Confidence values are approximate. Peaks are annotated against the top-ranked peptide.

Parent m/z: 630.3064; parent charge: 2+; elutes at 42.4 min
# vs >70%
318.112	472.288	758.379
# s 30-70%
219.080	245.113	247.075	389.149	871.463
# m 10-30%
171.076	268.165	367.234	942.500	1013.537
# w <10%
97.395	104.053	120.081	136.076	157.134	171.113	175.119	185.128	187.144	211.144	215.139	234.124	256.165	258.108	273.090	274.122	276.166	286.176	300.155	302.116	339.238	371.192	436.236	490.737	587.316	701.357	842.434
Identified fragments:
* 104.053 = immonium M
* 157.134 = AI-28 internal
* 171.113 = IG internal
* 175.119 = y1
* 185.128 = AI internal
* 219.080 = a2
* 247.075 = b2
* 256.165 = AAI internal
* 274.122 = MAA internal
* 276.166 = y2
* 318.112 = b3
* 389.149 = b4
* 436.236 = y8^2
* 472.288 = y4
* 587.316 = y5
* 701.357 = y6
* 758.379 = y7
* 871.463 = y8
* 942.500 = y9
* 1013.537 = y10
Suggested sequence: DMAAIGNDPVTR (prob. 0.99)
Modifications: none; Elemental formula: C51H86N16O19S; Intensity explained: 78%; Bonds covered: 9 of 11; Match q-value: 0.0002; Protein match: L-rhamnose mutarotase (PLOB_00045875, A0ABN8N5M4); Protein's organism: Porites lobata; Neutral mass: 1258.598 Da; Order not shown by the fragments: D1-M2, P9-V10

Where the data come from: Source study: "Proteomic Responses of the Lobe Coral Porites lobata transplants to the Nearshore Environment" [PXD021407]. The sample analysed here came from Porites lobata. Reciprocal transplant experiment with lobe coral colonies from a polluted nearshore site and a less polluted offshore site, testing whether the populations are locally adapted. Fragments of three colonies per population were back- or cross-transplanted for 30 days (4 origin-by-site treatments) and the coral host proteome was compared. Digested with trypsin. Mass spectrometer: Q Exactive. Fragmentation method: HCD.